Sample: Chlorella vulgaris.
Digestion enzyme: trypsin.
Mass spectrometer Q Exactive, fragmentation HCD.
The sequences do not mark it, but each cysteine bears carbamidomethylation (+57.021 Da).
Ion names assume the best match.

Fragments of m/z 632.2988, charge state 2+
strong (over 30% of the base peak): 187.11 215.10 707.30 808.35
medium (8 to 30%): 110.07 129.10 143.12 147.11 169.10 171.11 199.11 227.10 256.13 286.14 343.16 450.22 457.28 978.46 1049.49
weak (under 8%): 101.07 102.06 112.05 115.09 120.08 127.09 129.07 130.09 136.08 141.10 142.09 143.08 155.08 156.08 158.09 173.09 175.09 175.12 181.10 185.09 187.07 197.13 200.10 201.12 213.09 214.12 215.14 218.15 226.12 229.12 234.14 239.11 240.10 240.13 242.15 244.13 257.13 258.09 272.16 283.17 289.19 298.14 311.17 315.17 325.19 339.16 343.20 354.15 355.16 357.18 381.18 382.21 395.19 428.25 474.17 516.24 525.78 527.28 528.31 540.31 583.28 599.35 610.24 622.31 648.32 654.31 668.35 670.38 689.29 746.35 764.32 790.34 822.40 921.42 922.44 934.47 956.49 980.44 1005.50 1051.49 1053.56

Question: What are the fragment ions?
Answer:
m/z 147.11: y1 +K
m/z 234.14: y2 +S
m/z 450.22: y4 +SE
m/z 707.30: y6 +PC
m/z 354.15: y6^2
m/z 808.35: y7 +T
m/z 978.46: y9 +GL
m/z 1049.49: y10 +A
m/z 215.10: b2 +DV
m/z 286.14: b3 +A
m/z 343.16: b4 +G
m/z 129.10: y1-H2O
m/z 130.09: y1-NH3
m/z 689.29: y6-H2O
m/z 790.34: y7-H2O
m/z 516.24: y10-H2O^2
m/z 187.11: a2
m/z 315.17: a4
m/z 101.07: internal-AG-CO
m/z 129.07: internal-AG
m/z 143.12: internal-VA-CO
m/z 171.11: internal-VA
m/z 181.10: internal-TP-H2O
m/z 197.13: internal-LT-H2O
m/z 199.11: internal-TP
m/z 215.14: internal-LT
m/z 242.15: internal-AGL
m/z 258.09: internal-PC
m/z 272.16: internal-GLT
m/z 343.20: internal-AGLT
m/z 474.17: internal-PCSE
m/z 102.06: imm E

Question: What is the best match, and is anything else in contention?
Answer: DVAGLTPCSESK
Confidence in the match: 0.99

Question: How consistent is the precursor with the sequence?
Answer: Compared with the calculated m/z (632.2979), the error amounts to +1.4 ppm.

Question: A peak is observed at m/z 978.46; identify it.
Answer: m/z 978.46 corresponds to y9, i.e. the last 9 residues (GLTPCSESK), charge 1+.